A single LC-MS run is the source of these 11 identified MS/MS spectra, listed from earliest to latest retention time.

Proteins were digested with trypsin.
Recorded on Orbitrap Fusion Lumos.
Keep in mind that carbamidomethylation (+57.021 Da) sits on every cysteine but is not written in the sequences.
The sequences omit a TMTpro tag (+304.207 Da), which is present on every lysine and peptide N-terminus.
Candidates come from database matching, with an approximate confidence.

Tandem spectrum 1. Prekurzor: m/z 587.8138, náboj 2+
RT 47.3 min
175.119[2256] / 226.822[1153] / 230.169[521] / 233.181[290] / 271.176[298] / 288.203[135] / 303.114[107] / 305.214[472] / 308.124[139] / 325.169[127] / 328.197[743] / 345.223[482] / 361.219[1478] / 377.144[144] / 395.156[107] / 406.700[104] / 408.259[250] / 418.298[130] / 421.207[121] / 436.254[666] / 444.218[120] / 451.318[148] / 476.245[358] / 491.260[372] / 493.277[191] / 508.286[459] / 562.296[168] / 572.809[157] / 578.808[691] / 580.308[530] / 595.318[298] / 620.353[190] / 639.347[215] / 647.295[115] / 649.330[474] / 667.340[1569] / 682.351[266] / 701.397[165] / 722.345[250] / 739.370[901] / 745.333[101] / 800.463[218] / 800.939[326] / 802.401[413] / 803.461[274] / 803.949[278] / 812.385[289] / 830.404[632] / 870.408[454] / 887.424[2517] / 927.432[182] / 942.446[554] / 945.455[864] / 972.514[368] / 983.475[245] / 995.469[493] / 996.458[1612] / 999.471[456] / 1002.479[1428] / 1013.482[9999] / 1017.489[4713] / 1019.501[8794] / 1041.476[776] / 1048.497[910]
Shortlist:
1) MGSSYGIR (very strong)
Formula: C44[13C]7H84N12[15N]2O15S | Observed mass: 1173.613 Da | Residues whose order the peaks leave open: none
Fragment matches: y1 at 175.12, y2-NH3 at 271.18, y2 at 288.20, whole tag at 305.21, int SYG at 308.12, y3-NH3 at 328.20, y3 at 345.22, int GSSY at 395.16, a1 at 408.26, int SYGI at 421.21, b1 at 436.25, y4-NH3 at 491.26, b2 at 493.28, y4 at 508.29, b3-H2O at 562.30, prec-H2O^2 at 578.81, b3 at 580.31, y5 at 595.32, a4 at 639.35, b4-H2O at 649.33, b4 at 667.34, y6 at 682.35, y7-NH3 at 722.35, y7 at 739.37, b5-H2O at 812.39, b5 at 830.40, b6 at 887.42

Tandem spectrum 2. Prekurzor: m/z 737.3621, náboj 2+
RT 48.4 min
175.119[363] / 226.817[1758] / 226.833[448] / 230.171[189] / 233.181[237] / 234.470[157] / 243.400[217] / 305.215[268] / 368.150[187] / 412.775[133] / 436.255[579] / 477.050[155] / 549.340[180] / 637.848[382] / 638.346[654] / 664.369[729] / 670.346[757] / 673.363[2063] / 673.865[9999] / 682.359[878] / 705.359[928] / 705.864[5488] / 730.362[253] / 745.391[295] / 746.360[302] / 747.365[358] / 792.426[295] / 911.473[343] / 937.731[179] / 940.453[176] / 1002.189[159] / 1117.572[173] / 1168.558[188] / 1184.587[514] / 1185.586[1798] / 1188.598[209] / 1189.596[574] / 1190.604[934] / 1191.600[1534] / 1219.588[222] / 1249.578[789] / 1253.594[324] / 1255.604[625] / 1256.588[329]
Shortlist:
1) MLDAGM[Oxidation]NVM[Oxidation]R (strong)
Formula: C53[13C]7H105N15[15N]2O19S3 | Observed mass: 1472.710 Da | Residues whose order the peaks leave open: A4-G5, M6-M9
Fragment matches: y1 at 175.12, whole tag at 305.22, b1 at 436.26, b2 at 549.34, b3 at 664.37, y7-CH4SO at 746.36, b5 at 792.43

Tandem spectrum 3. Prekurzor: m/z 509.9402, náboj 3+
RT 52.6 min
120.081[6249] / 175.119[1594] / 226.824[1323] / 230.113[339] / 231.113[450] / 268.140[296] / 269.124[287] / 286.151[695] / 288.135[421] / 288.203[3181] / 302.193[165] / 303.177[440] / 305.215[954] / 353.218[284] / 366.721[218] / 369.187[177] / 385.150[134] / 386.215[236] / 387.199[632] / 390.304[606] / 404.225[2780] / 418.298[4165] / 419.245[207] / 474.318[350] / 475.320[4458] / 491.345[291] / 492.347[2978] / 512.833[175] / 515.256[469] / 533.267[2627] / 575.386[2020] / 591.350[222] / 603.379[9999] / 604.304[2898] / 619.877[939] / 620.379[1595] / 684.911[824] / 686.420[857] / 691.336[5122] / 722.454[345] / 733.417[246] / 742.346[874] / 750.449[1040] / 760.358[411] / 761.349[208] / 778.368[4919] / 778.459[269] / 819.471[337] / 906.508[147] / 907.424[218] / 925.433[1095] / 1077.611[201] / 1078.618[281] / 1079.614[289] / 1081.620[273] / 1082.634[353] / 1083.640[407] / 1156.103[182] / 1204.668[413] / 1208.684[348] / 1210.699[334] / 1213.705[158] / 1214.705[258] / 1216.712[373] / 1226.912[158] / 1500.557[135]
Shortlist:
1) LGQFSSAETQR (very strong)
Formula: C59[13C]7H107N17[15N]2O22 | Observed mass: 1526.799 Da | Residues whose order the peaks leave open: none
Fragment matches: imm F at 120.08, y1 at 175.12, int TQ at 230.11, y2-NH3 at 286.15, y2 at 303.18, whole tag at 305.22, y3-H2O at 386.22, y3-NH3 at 387.20, a1 at 390.30, y3 at 404.23, b1 at 418.30, b2 at 475.32, y4-H2O at 515.26, y4 at 533.27, a3 at 575.39, b3 at 603.38, y5 at 604.30, y6 at 691.34, a4 at 722.45, b4-NH3 at 733.42, b4 at 750.45, y7-H2O at 760.36, y7-NH3 at 761.35, y7 at 778.37, b5-H2O at 819.47, b6-H2O at 906.51, y8-H2O at 907.42, y8 at 925.43

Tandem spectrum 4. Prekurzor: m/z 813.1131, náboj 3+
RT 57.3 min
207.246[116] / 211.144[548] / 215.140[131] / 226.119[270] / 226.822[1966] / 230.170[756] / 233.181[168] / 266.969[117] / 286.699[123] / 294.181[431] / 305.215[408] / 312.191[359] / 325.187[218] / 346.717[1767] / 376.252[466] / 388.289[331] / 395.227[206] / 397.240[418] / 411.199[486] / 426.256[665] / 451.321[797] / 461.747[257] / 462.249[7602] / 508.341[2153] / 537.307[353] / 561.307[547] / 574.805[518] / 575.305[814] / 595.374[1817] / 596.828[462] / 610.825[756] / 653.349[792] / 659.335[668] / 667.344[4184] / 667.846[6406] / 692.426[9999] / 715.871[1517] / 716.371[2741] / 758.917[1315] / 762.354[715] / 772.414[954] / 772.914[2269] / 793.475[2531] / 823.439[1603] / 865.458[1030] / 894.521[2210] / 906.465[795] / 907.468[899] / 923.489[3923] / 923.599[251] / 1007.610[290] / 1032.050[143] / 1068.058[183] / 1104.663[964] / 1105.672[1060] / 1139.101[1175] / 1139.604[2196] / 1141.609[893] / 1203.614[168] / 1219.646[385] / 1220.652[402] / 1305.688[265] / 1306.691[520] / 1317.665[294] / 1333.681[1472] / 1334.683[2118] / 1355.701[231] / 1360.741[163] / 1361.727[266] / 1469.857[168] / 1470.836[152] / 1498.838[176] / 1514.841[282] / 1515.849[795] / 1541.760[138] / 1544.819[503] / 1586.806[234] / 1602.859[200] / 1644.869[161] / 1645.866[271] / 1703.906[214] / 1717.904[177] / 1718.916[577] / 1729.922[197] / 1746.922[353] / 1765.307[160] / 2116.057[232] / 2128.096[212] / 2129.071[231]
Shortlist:
1) AFREDPQANPLTTPSGK (very strong)
Formula: C95[13C]14H175N25[15N]4O33 | Observed mass: 2436.317 Da | Residues whose order the peaks leave open: F2-D5, P6-Q7
Fragment matches: int PL at 211.14, int LT at 215.14, int PQ at 226.12, int PLT-H2O at 294.18, whole tag at 305.22, int PLT at 312.19, int NPL at 325.19, y4^2 at 346.72, b1 at 376.25, y5^2 at 397.24, int PQAN at 411.20, y1 at 451.32, b5^2 at 462.25, y2 at 508.34, b7^2 at 574.81, y3 at 595.37, b9^2 at 667.34, b9^2 isotope at 667.85, y4 at 692.43, b10^2 at 715.87, b11^2 at 772.41, y5 at 793.48, y6 at 894.52, b5-NH3 at 906.47, b5-NH3 isotope at 907.47, b5 at 923.49, y7 at 1007.61, y8 at 1104.66, y8 isotope at 1105.67, b8 at 1219.65, b8 isotope at 1220.65, a9 at 1305.69, b9 at 1333.68, b9 isotope at 1334.68, y12 at 1514.84, b12 at 1644.87, b12 isotope at 1645.87

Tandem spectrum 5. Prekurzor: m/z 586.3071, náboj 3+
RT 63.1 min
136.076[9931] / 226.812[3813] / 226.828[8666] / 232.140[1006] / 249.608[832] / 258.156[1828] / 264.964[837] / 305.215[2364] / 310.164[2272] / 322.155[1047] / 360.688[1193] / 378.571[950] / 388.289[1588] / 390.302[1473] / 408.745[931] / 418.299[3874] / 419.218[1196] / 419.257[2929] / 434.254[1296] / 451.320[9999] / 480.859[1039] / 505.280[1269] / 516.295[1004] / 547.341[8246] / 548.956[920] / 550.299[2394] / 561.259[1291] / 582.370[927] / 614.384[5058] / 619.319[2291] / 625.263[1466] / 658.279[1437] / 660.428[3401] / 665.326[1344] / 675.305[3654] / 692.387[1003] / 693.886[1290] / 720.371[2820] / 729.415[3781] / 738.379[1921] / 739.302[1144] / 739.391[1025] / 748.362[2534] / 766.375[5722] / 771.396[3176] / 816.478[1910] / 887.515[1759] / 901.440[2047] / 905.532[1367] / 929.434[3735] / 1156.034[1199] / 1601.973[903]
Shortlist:
1) IEISSALNSTDM[Oxidation]R (very strong)
Formula: C66[13C]7H126N18[15N]2O27S | Observed mass: 1755.899 Da | Residues whose order the peaks leave open: S4-A6, S9-D11, M12-R13
Fragment matches: y2-CH4SO at 258.16, whole tag at 305.22, y2 at 322.16, a1 at 390.30, b1 at 418.30, b2 at 547.34, y5 at 625.26, b3 at 660.43, y6-CH4SO at 675.31, y6 at 739.30, b5-H2O at 816.48, b6-H2O at 887.52, b6 at 905.53

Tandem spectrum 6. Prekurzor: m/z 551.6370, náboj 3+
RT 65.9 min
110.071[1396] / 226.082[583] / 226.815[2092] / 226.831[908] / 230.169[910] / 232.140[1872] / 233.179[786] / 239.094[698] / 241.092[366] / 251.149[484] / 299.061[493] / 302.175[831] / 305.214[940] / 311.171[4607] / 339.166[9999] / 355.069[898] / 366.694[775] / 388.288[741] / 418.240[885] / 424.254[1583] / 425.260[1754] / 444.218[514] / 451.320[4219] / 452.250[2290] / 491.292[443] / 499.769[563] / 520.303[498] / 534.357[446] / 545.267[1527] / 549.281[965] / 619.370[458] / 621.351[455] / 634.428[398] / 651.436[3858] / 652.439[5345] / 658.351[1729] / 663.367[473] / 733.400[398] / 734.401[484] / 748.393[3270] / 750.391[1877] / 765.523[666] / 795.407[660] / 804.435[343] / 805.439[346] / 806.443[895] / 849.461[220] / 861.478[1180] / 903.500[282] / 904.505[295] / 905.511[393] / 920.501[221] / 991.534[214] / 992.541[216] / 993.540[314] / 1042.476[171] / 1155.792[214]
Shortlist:
1) SQTEVAAIMGVSR (strong)
Formula: C63[13C]7H122N18[15N]2O23S | Observed mass: 1651.889 Da | Residues whose order the peaks leave open: S1-Q2, G10-R13
Fragment matches: whole tag at 305.21, y4 at 418.24, y9^2 at 452.25, b2 at 520.30, y5 at 549.28, b3 at 621.35, y7 at 733.40, b4 at 750.39, y8 at 804.44, y8 isotope at 805.44, b5 at 849.46, y9 at 903.50, y9 isotope at 904.51, b6 at 920.50, b7 at 991.53, b7 isotope at 992.54
Probable co-eluting peptide: WAADIHITPDGR, charge 3, m/z 552.63; its peaks: y2 at 232.14, y4 at 444.22, y5 at 545.27, y6 at 658.35, b4 at 748.39, y7 at 795.41, b5 at 861.48

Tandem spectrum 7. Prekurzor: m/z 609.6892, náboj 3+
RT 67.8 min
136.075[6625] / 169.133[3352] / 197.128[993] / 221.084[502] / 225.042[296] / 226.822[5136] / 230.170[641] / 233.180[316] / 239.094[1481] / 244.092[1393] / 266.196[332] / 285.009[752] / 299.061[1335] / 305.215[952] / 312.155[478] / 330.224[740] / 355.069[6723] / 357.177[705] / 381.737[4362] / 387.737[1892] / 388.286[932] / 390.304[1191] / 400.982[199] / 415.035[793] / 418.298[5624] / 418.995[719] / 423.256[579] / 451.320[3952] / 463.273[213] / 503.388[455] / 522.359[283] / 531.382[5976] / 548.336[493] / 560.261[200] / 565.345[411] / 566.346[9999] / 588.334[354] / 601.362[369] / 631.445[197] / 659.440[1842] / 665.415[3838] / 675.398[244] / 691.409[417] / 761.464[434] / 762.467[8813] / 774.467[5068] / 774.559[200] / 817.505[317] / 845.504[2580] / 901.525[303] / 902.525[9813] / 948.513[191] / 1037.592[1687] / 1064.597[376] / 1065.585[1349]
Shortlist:
1) LIQDAGYPVDK (very strong)
Formula: C71[13C]14H137N15[15N]4O24 | Observed mass: 1826.046 Da | Residues whose order the peaks leave open: none
Fragment matches: imm Y at 136.08, int PV-CO at 169.13, int PV at 197.13, int QD at 244.09, whole tag at 305.22, int PVD at 312.16, int IQD at 357.18, y4^2 at 381.74, a1 at 390.30, b1 at 418.30, y1 at 451.32, y5^2 at 463.27, a2 at 503.39, b2 at 531.38, y2-H2O at 548.34, y2 at 566.35, a3 at 631.45, b3 at 659.44, y3 at 665.42, y4 at 762.47, b4 at 774.47, a5 at 817.51, b5 at 845.50, b6 at 902.53, a7 at 1037.59, b7 at 1065.59

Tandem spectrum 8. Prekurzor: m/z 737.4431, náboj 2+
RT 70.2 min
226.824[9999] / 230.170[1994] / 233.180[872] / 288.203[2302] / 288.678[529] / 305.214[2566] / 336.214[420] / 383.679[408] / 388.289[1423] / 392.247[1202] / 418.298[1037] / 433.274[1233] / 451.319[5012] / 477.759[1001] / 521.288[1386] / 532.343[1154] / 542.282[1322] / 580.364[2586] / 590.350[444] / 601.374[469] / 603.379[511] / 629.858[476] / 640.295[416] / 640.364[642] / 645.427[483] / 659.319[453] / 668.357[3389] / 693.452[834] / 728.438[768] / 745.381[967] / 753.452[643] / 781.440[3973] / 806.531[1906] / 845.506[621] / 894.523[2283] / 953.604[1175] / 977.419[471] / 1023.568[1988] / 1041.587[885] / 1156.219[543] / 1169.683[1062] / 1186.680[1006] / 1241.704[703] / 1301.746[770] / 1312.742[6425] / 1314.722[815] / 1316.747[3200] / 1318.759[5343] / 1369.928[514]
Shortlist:
1) SEFLIEK (very strong)
Formula: C56[13C]14H114N10[15N]4O19 | Observed mass: 1472.872 Da | Residues whose order the peaks leave open: none
Fragment matches: whole tag at 305.21, b1 at 392.25, y1 at 451.32, b2 at 521.29, y2 at 580.36, a3 at 640.36, b3 at 668.36, y3 at 693.45, prec-H2O^2 at 728.44, b4 at 781.44, y4 at 806.53, b5 at 894.52, y5 at 953.60, b6 at 1023.57

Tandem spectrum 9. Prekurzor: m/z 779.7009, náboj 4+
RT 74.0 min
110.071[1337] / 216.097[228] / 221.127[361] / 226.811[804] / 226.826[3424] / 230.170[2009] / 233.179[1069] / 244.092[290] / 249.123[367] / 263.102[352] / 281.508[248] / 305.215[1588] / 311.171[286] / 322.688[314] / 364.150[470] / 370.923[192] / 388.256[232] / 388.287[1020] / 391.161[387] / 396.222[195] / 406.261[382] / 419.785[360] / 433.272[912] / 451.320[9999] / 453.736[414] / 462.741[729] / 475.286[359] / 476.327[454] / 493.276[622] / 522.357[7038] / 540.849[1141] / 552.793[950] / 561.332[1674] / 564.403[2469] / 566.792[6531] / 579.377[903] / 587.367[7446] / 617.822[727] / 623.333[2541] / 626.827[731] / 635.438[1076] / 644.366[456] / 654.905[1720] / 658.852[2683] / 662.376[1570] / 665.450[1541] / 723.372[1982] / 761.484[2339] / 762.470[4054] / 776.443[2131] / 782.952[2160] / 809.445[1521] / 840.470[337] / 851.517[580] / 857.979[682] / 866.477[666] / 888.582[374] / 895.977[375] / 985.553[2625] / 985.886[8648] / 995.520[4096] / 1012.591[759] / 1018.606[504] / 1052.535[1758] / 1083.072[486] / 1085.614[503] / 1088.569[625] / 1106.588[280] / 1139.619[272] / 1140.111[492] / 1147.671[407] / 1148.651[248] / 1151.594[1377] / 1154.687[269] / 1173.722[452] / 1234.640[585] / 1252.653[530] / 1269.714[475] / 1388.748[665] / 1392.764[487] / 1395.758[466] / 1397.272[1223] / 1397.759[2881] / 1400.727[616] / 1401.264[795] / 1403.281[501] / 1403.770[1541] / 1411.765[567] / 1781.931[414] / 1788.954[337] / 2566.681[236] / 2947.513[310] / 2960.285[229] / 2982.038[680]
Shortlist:
1) TKIELDQDYIDERLPVAGK (strong)
Formula: C121[13C]21H234N28[15N]6O42 | Observed mass: 3114.774 Da | Residues whose order the peaks leave open: L5-D6, I10-D11, E12-R13, P15-V16, A17-G18
Fragment matches: whole tag at 305.22, y5^2 at 388.26, b1 at 406.26, b2^2 at 419.79, y1 at 451.32, b3^2 at 476.33, b4^2 at 540.85, y3 at 579.38, y8^2 at 587.37, b6^2 at 654.91, b8^2 at 776.44, y11^2 at 782.95, y12^2 at 840.47, b9^2 at 857.98, y6 at 888.58, y13-NH3^2 at 895.98, y16^2 at 1083.07, y17^2 at 1139.62, y17^2 isotope at 1140.11, y8 at 1173.72

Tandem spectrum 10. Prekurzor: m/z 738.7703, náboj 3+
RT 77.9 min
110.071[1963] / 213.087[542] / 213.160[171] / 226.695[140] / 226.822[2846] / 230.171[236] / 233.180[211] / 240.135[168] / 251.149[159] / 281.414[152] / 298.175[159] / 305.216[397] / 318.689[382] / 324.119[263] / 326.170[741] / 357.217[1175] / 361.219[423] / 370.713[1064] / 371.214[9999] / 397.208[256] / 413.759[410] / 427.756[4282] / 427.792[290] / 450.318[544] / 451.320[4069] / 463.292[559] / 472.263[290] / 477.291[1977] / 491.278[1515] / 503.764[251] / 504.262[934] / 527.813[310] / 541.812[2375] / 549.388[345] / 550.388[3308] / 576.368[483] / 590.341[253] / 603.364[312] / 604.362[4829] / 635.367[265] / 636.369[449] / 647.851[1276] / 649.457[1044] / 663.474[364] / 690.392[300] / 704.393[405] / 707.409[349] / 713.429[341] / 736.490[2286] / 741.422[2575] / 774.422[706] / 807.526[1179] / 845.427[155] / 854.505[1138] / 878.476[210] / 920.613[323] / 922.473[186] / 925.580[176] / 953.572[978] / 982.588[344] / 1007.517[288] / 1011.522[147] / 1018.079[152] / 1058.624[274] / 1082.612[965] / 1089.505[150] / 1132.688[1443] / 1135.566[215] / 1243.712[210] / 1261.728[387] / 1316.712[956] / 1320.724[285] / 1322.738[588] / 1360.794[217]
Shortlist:
1) GEIHIVEPDLASVVK (very strong)
Formula: C88[13C]14H170N20[15N]4O29 | Observed mass: 2213.289 Da | Residues whose order the peaks leave open: G1-E2
Fragment matches: imm H at 110.07, int PD at 213.09, int IV at 213.16, int IH at 251.15, whole tag at 305.22, int VEP at 326.17, b4^2 at 371.21, int PDLA at 397.21, b5^2 at 427.76, y1 at 451.32, b6^2 at 477.29, b2 at 491.28, b7^2 at 541.81, y2 at 550.39, a3 at 576.37, b8^2 at 590.34, b3 at 604.36, b9^2 at 647.85, y3 at 649.46, b10^2 at 704.39, a4 at 713.43, y4 at 736.49, b4 at 741.42, b12-H2O^2 at 774.42, y5 at 807.53, b5 at 854.51, y6 at 920.61, a6 at 925.58, b6 at 953.57, b7 at 1082.61, y8 at 1132.69, y9-H2O at 1243.71, y9 at 1261.73, y10 at 1360.79
Probable co-eluting peptide: ALM[Oxidation]AGNEQVGFDLVK, charge 3, m/z 739.41; its peaks: b3 at 636.37, y3 at 663.47, b4 at 707.41, b6 at 878.48, y6 at 982.59, b7 at 1007.52, b8 at 1135.57

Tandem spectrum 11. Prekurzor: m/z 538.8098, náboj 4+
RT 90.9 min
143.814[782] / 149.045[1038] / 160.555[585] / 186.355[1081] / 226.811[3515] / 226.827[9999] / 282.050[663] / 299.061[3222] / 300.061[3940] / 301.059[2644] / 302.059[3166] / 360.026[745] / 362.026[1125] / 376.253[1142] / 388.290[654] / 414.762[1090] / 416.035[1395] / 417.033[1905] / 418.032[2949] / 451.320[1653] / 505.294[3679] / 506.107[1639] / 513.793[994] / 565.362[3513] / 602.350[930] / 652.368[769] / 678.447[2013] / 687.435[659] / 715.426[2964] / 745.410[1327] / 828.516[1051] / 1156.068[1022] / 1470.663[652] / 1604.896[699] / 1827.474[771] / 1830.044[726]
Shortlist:
1) AEPLISEMEAVINK (very strong)
Formula: C83[13C]14H164N18[15N]4O29S | Observed mass: 2151.210 Da | Residues whose order the peaks leave open: S6-V11
Fragment matches: b1 at 376.25, y1 at 451.32, b2 at 505.29, y2 at 565.36, b3 at 602.35, y3 at 678.45, a4 at 687.44, b4 at 715.43, b5 at 828.52